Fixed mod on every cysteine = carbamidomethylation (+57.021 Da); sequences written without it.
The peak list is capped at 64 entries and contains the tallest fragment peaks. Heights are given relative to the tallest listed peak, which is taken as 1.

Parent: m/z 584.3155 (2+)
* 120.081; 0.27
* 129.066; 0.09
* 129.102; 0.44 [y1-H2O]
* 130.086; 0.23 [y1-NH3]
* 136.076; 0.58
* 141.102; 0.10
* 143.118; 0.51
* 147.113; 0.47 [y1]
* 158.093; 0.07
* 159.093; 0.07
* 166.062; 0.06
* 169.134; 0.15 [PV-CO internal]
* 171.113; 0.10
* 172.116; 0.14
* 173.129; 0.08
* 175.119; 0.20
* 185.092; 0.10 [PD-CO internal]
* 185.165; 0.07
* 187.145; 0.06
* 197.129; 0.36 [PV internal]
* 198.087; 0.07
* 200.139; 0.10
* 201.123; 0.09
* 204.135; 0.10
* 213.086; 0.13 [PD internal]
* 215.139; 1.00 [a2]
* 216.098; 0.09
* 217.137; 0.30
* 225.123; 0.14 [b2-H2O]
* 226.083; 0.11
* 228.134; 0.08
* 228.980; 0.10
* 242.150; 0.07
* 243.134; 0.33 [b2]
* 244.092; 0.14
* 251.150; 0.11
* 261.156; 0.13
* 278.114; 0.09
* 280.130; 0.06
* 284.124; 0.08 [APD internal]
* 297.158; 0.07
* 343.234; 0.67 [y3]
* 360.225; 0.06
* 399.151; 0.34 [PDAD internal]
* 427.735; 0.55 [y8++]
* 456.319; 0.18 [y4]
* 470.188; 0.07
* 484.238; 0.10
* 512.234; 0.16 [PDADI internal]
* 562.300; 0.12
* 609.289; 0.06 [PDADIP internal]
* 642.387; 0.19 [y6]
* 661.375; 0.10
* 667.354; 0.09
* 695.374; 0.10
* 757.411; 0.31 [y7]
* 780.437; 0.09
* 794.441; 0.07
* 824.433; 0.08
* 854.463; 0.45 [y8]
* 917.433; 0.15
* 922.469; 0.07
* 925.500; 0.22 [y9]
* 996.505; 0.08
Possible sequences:
1) EIAPDADIPVK, almost certain, 99%
Modifications: none; Monoisotopic mass: 1166.6183 Da; Explained intensity: 55%; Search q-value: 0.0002; Neutral mass: 1166.616 Da
Probable second peptide in the scan: ENVYVMAVGGK/2 at m/z 583.80, with y2 204.135, b2 244.092, y3 261.156, y4 360.225, y6 562.300, y7 661.375, y8 824.433

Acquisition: Conditions of this sample: organism: Metallosphaera javensis; material: whole cells; treatment: none (host monoculture). For digestion, trypsin was used. How were the spectra acquired? On Orbitrap Exploris 480, using HCD.